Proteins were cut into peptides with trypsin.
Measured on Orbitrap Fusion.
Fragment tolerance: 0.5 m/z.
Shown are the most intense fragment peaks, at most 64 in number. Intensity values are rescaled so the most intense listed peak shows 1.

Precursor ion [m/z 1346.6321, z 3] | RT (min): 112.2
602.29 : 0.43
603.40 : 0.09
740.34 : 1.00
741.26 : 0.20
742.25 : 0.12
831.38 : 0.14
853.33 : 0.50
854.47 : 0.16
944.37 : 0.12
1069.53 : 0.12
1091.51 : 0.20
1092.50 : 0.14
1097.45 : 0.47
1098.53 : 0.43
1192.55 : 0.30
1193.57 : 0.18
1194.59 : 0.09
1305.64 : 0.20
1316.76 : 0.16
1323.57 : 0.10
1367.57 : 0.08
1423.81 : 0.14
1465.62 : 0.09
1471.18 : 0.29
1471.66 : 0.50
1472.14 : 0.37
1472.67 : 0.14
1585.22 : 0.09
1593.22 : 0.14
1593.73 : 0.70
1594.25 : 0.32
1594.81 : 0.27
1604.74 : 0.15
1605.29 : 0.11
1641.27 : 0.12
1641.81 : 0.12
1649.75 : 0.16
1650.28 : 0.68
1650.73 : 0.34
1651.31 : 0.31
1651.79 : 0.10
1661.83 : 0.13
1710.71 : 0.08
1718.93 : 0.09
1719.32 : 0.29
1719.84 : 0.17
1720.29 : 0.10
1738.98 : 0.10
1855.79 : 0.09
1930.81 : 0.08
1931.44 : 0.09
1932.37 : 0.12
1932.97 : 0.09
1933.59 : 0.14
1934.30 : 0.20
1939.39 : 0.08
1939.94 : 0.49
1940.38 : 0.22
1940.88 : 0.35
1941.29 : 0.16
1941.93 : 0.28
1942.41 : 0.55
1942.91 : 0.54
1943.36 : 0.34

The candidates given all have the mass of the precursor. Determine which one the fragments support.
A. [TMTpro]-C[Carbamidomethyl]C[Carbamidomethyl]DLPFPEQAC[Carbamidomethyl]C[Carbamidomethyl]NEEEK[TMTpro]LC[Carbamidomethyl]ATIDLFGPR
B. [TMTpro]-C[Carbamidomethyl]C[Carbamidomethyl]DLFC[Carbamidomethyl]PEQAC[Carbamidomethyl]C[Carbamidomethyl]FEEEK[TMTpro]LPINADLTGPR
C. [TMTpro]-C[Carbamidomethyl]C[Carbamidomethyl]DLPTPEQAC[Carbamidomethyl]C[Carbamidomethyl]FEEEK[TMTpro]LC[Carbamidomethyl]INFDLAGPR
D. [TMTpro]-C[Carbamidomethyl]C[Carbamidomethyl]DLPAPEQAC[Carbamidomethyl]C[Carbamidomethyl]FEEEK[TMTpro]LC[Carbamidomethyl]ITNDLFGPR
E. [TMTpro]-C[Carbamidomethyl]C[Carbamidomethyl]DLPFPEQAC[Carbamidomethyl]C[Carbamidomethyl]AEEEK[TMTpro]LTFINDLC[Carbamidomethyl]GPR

[TMTpro]-C[Carbamidomethyl]C[Carbamidomethyl]DLPFPEQAC[Carbamidomethyl]C[Carbamidomethyl]AEEEK[TMTpro]LTFINDLC[Carbamidomethyl]GPR, choice E. Matching the b and y ions to the spectrum gives 11 for A, 7 for B, 9 for C, 10 for D and 21 for E.

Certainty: near certain
Fragment ions: 602.29 (y5); 603.40 (y5 M+1); 740.34 (b3); 741.26 (b3 M+1); 831.38 (y7); 853.33 (b4); 854.47 (b4 M+1); 944.37 (y8); 1069.53 (a6); 1091.51 (y9); 1092.50 (y9 M+1); 1097.45 (b6); 1192.55 (y10); 1193.57 (y10 M+1); 1305.64 (y11); 1323.57 (b8); 1367.57 (b17^2); 1423.81 (b18^2); 1465.62 (b19-17^2 or b19-18^2); 1471.66 (y22^2); 1593.73 (y24^2); 1604.74 (b21^2); 1650.28 (y25^2); 1718.93 (b23^2); 1855.79 (b25^2); 1932.37 (b27^2)